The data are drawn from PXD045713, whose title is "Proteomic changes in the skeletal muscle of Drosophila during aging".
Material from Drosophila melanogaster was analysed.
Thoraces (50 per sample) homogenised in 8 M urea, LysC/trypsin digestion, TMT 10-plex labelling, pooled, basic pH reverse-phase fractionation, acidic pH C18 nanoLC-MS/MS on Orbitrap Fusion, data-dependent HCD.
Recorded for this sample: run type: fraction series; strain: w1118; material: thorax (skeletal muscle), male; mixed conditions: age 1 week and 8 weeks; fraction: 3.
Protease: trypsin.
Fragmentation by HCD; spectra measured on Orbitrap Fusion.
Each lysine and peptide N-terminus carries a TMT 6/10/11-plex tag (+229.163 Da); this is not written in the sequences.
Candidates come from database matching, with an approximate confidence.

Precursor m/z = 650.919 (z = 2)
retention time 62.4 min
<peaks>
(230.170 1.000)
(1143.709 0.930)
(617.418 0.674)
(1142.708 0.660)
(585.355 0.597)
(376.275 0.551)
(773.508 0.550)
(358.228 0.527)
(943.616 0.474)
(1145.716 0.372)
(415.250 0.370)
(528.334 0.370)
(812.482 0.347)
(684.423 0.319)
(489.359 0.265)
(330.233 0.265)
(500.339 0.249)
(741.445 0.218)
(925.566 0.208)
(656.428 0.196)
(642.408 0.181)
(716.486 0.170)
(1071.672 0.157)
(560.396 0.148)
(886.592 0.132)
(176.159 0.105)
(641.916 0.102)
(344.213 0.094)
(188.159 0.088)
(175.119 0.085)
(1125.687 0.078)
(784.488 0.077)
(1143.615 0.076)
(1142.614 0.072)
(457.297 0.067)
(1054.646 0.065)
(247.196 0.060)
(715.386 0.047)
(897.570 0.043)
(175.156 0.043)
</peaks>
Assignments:
whole tag 230.170
a1 330.233
b1 358.228
y1 376.275
b2 415.250
y2 489.359
a3 500.339
b3 528.334
y3 560.396
b4 585.355
y4 617.418
prec-H2O 2+ 641.916
prec-NH3 2+ 642.408
a5 656.428
b5 684.423
y5 716.486
b6 741.445
y6 773.508
a7 784.488
b7 812.482
y7 886.592
a8 897.570
b8 925.566
y8 943.616
Peptide candidates:
1. QGLGVGALK, probability 99%
Molecular formula: C53[13C]8H107N13[15N]2O15; Monoisotopic mass: 1299.8280 Da; Intensity explained: 73%; Bond coverage: 8 of 8; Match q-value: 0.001; Taxon: Drosophila melanogaster; Observed mass: 1299.823 Da